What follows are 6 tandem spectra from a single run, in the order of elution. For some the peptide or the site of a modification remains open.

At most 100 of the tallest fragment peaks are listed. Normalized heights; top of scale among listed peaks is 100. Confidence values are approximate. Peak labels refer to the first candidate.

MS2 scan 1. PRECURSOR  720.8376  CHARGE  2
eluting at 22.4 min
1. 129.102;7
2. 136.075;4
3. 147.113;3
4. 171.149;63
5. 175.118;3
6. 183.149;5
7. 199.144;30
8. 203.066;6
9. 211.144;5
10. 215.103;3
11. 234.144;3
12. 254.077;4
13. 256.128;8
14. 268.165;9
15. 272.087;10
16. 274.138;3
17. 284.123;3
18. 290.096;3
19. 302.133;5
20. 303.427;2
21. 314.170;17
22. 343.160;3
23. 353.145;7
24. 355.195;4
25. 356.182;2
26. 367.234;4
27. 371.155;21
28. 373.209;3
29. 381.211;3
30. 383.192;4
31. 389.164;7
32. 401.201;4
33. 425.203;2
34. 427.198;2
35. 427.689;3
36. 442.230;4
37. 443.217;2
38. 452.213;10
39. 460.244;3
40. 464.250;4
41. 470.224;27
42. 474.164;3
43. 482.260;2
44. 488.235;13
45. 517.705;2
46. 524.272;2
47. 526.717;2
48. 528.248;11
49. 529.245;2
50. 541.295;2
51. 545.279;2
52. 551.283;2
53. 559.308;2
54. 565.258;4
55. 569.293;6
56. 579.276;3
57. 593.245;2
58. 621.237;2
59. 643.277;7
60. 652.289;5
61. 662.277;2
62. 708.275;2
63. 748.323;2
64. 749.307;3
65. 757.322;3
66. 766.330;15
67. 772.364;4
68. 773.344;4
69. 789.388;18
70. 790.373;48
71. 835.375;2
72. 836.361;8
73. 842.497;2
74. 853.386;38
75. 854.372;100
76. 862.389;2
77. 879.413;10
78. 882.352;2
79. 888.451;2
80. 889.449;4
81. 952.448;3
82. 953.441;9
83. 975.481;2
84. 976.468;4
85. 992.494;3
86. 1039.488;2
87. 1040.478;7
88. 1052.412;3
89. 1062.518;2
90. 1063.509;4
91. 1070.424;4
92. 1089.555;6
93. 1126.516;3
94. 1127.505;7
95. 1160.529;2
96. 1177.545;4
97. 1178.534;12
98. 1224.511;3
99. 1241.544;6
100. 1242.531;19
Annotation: y1 +K = 147.113, y2 +S = 234.144, y3 +F = 381.211, y4 +M(ox) = 528.248, y5 +N(deam) = 643.277, y6 +N = 757.322, y7 +P = 854.372, y7++ = 427.689, y8 +V = 953.441, y9 +S = 1040.478, y10 +S = 1127.505, y11 +D = 1242.531, b2 +VV = 199.144, b3 +D = 314.170, b4 +S = 401.201, b5 +S = 488.235, y1-H2O = 129.102, y4-CH4SO = 464.250, y5-CH4SO = 579.276, y7-CH4SO = 790.373, y7-H2O = 836.361, y9-CH4SO = 976.468, y10-CH4SO = 1063.509, y11-CH4SO = 1178.534, y11-H2O = 1224.511, b4-H2O = 383.192, b5-H2O = 470.224, b6-H2O = 569.293, a2 = 171.149, a4 = 373.209, internal-DS = 203.066, internal-VD = 215.103, internal-SSV-H2O = 256.128, internal-SSV = 274.138, internal-VDS-H2O = 284.123, internal-VDS = 302.133, internal-VDSS = 389.164, internal-PNN(deam)M(ox) = 474.164, internal-PNN(deam)M(ox)F = 621.237
Peptide: VVDSSVPNN(deam)M(ox)FSK, strong; VVDSSVPN(deam)NM(ox)FSK, very weak
The doubt is over which residue is modified.
Mass error: +0.3 ppm
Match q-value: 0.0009

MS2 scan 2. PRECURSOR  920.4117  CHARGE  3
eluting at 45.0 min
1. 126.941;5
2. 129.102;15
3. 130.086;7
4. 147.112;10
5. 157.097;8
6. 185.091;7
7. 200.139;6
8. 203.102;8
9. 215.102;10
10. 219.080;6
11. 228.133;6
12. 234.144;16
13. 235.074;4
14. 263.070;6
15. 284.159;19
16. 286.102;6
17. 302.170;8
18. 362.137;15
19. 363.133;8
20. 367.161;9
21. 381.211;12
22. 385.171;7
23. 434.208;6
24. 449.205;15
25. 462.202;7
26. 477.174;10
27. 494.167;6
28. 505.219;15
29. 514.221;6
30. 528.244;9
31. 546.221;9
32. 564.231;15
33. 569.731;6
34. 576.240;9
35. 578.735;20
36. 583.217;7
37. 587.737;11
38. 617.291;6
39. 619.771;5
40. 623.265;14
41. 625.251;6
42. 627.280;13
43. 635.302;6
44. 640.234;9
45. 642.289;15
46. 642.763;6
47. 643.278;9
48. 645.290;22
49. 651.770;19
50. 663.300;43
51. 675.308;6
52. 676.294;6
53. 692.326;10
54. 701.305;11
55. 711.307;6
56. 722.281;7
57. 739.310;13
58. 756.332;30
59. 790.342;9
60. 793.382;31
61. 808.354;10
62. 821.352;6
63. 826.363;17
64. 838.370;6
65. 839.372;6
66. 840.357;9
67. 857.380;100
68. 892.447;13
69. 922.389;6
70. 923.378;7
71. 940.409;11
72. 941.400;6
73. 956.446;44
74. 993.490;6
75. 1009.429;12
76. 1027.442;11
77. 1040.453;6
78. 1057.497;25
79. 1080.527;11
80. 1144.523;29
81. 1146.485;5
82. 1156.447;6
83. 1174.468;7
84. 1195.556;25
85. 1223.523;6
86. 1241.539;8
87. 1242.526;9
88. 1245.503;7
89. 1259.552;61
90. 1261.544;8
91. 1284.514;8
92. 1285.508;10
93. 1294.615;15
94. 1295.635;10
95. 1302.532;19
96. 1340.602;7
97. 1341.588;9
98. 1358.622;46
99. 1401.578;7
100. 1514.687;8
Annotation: y1 +K = 147.112, y2 +S = 234.144, y3 +F = 381.211, y4 +M(ox) = 528.244, y5 +N = 642.289, y6 +N = 756.332, y7 +T = 857.380, y8 +V = 956.446, y9 +T = 1057.497, y10 +S = 1144.523, y11 +D = 1259.552, y12 +V = 1358.622, y15++ +AGV = 793.382, b2 +TT = 203.102, b3 +V = 302.170, b10 = 1174.468, b11 +A = 1245.503, b12 +G = 1302.532, y1-H2O = 129.102, y1-NH3 = 130.086, y6-NH3 = 739.310, y7-H2O = 839.372, y7-NH3 = 840.357, y8-CH4SO = 892.447, y9-CH4SO = 993.490, y10-CH4SO = 1080.527, y11-CH4SO = 1195.556, y11-H2O = 1241.539, y11-NH3 = 1242.526, y12-CH4SO = 1294.615, y12-H2O = 1340.602, y12-NH3 = 1341.588, b2-H2O = 185.091, b3-H2O = 284.159, b10-H2O = 1156.447, b12-H2O = 1284.514, b12-NH3 = 1285.508, internal-GV = 157.097, internal-DV = 215.102, internal-AGV = 228.133, internal-M(diox)A = 235.074, internal-TNNM(ox) = 477.174
Peptide: TTVMDVYNSM(diox)AGVVDSTVTNNM(ox)FSK, weak; TTVM(diox)DVYNSMAGVVDSTVTNNM(ox)FSK, very weak
The doubt is over which residue is modified.

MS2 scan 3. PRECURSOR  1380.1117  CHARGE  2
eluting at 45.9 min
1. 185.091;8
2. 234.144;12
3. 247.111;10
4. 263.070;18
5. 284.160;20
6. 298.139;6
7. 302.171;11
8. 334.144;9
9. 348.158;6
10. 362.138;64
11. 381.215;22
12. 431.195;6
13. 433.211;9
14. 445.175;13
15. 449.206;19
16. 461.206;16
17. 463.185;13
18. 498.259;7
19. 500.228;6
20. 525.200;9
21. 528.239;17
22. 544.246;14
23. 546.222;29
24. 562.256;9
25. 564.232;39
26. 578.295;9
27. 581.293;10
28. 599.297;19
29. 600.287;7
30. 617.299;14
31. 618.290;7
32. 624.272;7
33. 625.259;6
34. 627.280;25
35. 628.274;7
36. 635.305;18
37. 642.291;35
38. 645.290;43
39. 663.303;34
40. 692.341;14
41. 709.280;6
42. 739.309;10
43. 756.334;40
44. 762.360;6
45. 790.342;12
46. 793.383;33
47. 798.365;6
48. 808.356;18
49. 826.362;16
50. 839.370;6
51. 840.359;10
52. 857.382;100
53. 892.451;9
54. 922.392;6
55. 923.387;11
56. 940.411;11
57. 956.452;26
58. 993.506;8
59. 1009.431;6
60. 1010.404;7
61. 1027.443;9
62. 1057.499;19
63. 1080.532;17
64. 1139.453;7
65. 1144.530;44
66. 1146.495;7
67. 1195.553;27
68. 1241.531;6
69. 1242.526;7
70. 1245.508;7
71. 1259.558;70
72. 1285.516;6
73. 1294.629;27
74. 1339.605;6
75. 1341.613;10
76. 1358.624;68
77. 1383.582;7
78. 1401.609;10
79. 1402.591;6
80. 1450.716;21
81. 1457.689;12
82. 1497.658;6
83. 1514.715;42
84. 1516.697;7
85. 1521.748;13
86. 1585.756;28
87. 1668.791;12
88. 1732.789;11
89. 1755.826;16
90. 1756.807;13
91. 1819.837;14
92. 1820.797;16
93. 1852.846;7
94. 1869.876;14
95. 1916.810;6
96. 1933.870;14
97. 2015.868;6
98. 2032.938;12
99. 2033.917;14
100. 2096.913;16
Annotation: y2 +SK = 234.144, y3 +F = 381.215, y5 +NM(ox) = 642.291, y6 +N = 756.334, y7 +T = 857.382, y8 +V = 956.452, y9 +T = 1057.499, y10 +S = 1144.530, y11 +D = 1259.558, y12 +V = 1358.624, y13 +V = 1457.689, y14 +G = 1514.715, y15 +A = 1585.756, y15++ = 793.383, b3 +TTV = 302.171, b4 +M = 433.211, b11 = 1245.508, b13 +GV = 1401.609, y5-CH4SO = 578.295, y5-NH3 = 625.259, y6-CH4SO = 692.341, y6-NH3 = 739.309, y7-H2O = 839.370, y7-NH3 = 840.359, y8-CH4SO = 892.451, y9-CH4SO = 993.506, y10-CH4SO = 1080.532, y11-CH4SO = 1195.553, y11-NH3 = 1242.526, y12-CH4SO = 1294.629, y14-CH4SO = 1450.716, y15-CH4SO = 1521.748, b2-H2O = 185.091, b3-H2O = 284.160, b12-NH3 = 1285.516, b13-H2O = 1383.582
Peptide: TTVMDVYNSM(diox)AGVVDSTVTNNM(ox)FSK, strong
Mass error: -1.7 ppm
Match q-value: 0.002

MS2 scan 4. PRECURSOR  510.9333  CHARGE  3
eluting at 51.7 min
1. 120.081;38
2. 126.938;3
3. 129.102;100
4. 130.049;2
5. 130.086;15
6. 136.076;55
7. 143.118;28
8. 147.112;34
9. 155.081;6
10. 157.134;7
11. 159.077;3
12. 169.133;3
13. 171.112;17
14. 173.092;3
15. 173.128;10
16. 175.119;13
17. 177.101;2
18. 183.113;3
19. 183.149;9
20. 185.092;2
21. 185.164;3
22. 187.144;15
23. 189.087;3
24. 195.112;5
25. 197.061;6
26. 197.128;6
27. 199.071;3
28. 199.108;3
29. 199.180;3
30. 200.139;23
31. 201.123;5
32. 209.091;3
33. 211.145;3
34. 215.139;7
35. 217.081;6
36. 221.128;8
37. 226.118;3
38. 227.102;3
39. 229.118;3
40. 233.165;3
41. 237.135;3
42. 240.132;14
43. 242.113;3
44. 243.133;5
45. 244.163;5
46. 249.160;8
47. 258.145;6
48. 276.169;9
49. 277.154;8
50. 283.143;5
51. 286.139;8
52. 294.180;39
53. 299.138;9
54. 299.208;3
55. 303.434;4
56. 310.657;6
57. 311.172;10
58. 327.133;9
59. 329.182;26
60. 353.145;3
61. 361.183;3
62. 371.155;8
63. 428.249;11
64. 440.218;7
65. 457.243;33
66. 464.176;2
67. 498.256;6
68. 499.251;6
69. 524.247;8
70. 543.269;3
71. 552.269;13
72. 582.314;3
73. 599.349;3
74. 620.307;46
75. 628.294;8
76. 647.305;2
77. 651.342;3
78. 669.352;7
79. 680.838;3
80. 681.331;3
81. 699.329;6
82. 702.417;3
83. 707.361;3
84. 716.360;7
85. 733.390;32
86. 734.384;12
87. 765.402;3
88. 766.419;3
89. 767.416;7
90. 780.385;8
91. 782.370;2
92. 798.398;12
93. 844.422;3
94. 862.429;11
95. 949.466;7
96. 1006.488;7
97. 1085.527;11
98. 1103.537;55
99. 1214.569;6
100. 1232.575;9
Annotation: none made
Peptide: no confident match

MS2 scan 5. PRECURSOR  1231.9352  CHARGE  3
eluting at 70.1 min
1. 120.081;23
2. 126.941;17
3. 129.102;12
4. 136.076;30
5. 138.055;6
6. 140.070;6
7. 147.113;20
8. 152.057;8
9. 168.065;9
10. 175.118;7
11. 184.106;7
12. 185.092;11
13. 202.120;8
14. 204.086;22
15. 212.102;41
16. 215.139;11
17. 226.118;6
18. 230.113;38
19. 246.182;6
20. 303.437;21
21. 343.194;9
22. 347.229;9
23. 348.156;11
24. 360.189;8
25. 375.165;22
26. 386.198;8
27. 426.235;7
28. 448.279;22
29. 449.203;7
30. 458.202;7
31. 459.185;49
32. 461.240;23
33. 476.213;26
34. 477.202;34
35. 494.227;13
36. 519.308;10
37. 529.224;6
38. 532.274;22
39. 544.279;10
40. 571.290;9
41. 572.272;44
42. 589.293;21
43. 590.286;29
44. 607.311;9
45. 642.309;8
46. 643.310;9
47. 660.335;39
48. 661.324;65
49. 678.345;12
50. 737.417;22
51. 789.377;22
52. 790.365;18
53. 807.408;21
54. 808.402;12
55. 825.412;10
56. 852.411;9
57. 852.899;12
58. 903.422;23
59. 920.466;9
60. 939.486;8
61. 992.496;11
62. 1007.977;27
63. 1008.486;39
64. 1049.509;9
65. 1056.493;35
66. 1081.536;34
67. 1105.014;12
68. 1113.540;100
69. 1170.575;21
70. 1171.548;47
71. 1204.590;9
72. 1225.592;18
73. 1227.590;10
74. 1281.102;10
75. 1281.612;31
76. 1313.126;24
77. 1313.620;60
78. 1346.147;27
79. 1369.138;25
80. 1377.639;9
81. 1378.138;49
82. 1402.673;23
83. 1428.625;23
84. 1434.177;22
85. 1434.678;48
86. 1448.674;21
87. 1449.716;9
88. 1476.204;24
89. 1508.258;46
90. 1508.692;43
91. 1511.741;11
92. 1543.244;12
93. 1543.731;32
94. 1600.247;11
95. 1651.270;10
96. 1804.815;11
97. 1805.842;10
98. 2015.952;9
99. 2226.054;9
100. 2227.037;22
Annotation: y1 +K = 147.113, y2 +V = 246.182, y3 +T = 347.229, y4 +T = 448.279, y5 +A = 519.308, y7 +FA = 737.417, y10 +GM(ox)D = 1056.493, y11 +D = 1171.548, y13 +EQ = 1428.625, y15++ +FK = 852.411, y16 +T = 1804.815, y18++ +PI = 1007.977, y20 +PN = 2226.054, y20++ = 1113.540, y22++ +LD = 1227.590, y24++ +GN(deam) = 1313.620, y25++ +E = 1378.138, y26++ +I = 1434.678, y28++ +AF = 1543.731, y29++ +L = 1600.247, b2 +QT = 230.113, b4 +YT = 494.227, b5 +L = 607.311, b6 +A = 678.345, b7 +F = 825.412, y1-H2O = 129.102, y10-CH4SO = 992.496, y20-CH4SO++ = 1081.536, y20-NH3++ = 1105.014, y24-CH4SO++ = 1281.612, y25-CH4SO++ = 1346.147, y25-H2O++ = 1369.138, y26-CH4SO++ = 1402.673, y28-CH4SO++ = 1511.741, b2-H2O = 212.102, b3-H2O = 375.165, b4-H2O = 476.213, b4-NH3 = 477.202, b5-H2O = 589.293, b5-NH3 = 590.286, b6-H2O = 660.335, b6-NH3 = 661.324, b7-H2O = 807.408, b7-NH3 = 808.402, b13-H2O = 1449.716, a2 = 202.120, parent-H2O+++ = 1225.592, internal-TL = 215.139, internal-NPIT = 426.235, internal-AFIE = 461.240, F immonium = 120.081, Y immonium = 136.076, y18++ M+1 = 1008.486
Peptide: QTYTLAFIEGN(deam)LDPNPITFKEQDGM(ox)DFAATTVK via the M+1 peak, moderate; QTYTLAFIEGNLDPNPITFKEQDGM(ox)DFAATTVK via the M+2 peak, very weak
The 1 Da shift has two readings: isotope or deamidation.

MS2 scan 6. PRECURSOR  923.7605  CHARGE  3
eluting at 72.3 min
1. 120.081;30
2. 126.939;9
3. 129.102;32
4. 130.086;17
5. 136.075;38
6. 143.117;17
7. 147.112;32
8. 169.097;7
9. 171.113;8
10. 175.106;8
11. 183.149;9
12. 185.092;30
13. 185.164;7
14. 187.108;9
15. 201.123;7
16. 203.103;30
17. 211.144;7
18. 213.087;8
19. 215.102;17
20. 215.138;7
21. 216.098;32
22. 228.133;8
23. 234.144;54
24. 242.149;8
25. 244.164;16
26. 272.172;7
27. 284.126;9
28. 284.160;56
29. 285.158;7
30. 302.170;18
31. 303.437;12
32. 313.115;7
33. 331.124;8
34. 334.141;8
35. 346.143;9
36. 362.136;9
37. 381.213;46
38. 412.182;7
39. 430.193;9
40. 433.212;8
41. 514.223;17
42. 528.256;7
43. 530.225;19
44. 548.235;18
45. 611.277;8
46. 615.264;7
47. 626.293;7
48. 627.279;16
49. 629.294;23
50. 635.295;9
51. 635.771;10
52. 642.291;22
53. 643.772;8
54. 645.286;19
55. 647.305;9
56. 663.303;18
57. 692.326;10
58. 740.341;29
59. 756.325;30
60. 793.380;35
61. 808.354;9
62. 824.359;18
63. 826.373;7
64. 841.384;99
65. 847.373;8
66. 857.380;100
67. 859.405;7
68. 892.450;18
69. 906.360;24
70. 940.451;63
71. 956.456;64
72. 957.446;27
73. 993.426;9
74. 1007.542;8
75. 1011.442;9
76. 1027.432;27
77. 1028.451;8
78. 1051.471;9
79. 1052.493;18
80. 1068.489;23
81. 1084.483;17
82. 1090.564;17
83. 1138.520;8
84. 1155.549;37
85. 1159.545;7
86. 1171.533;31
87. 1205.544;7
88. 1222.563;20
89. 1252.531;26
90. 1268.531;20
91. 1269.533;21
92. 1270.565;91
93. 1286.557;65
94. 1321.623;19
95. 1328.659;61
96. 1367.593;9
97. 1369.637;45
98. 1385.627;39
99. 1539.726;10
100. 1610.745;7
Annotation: y1 +K = 147.112, y2 +S = 234.144, y3 +F = 381.213, y5 +NM = 626.293, y6 +N = 740.341, y7 +T = 841.384, y8 +V = 940.451, y10 +SQ = 1155.549, y11 +D = 1270.565, y12 +V = 1369.637, y14 +GI = 1539.726, b2 +TT = 203.103, b3 +V = 302.170, b4 +M = 433.212, b5 +D = 548.235, b6 +V = 647.305, b9 +YNS = 1011.442, b12 +M(ox)AG = 1286.557, y1-H2O = 129.102, y1-NH3 = 130.086, y7-NH3 = 824.359, y9-NH3 = 1051.471, y10-NH3 = 1138.520, y11-NH3++ = 627.279, y19-H2O++ = 1052.493, b2-H2O = 185.092, b3-H2O = 284.160, b5-H2O = 530.225, b6-H2O = 629.294, b9-H2O = 993.426, b12-H2O = 1268.531, a2 = 175.106, internal-GI-CO = 143.117, internal-GI = 171.113, internal-DV-CO = 187.108, internal-TV = 201.123, internal-DV = 215.102, internal-SQ = 216.098, internal-QV = 228.133, internal-AGI = 242.149, internal-DSQ-H2O = 313.115, internal-DSQ = 331.124, internal-VMD = 346.143, internal-VDSQ = 430.193, F immonium = 120.081, Y immonium = 136.075, b12-H2O M+1 = 1269.533
Peptide: TTVMDVYNSM(ox)AGIVDSQVTNNMFSK via the M+1 peak, very strong

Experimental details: Cleavage enzyme: trypsin. Fragmentation by HCD.